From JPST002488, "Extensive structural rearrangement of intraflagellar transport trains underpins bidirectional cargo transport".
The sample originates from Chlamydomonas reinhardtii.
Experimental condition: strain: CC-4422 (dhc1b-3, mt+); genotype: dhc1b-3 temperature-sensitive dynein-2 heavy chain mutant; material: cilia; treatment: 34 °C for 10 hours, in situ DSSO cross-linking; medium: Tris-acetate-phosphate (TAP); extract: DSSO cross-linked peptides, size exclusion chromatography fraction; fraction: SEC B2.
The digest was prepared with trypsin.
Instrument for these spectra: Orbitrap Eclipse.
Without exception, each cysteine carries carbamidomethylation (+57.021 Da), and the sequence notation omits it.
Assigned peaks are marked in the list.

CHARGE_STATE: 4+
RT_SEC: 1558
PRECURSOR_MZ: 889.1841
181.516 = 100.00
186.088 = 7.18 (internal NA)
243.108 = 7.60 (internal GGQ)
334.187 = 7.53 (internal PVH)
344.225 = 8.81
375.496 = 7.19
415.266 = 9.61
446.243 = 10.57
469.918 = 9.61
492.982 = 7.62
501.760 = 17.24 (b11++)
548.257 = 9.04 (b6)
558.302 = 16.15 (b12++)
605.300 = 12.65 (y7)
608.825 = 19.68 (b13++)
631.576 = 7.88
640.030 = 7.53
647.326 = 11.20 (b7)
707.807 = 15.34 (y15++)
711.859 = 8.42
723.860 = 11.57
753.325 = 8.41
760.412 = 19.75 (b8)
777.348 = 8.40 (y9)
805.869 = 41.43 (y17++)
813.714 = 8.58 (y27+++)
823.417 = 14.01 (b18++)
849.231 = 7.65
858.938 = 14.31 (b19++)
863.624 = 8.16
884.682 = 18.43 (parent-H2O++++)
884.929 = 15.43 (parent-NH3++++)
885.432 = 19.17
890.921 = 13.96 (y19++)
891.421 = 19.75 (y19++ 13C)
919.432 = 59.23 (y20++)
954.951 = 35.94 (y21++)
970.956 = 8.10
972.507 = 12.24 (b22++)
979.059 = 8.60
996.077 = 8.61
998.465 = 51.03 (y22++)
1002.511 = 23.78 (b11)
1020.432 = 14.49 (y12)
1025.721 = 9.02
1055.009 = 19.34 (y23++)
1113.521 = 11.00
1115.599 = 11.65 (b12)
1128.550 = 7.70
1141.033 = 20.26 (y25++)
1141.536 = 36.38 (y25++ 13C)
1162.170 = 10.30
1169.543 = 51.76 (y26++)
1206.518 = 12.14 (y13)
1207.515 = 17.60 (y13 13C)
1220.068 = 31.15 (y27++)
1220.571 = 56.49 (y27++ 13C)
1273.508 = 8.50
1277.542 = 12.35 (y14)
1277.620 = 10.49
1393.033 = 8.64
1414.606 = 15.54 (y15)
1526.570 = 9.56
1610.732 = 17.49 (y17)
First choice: GPHNAAVLGGQLTGGDLSAGGIPVHAWGGEGDSSGAAGR
ID confidence: 0.98
Error: -0.6 ppm
Explained intensity: 71%
Taxon: Chlamydomonas reinhardtii
Residues whose order the peaks leave open: G1-A6, G9-Q11, G15-D16, G21-I22, P23-V24, G28-E30, G31-D32, S33-R39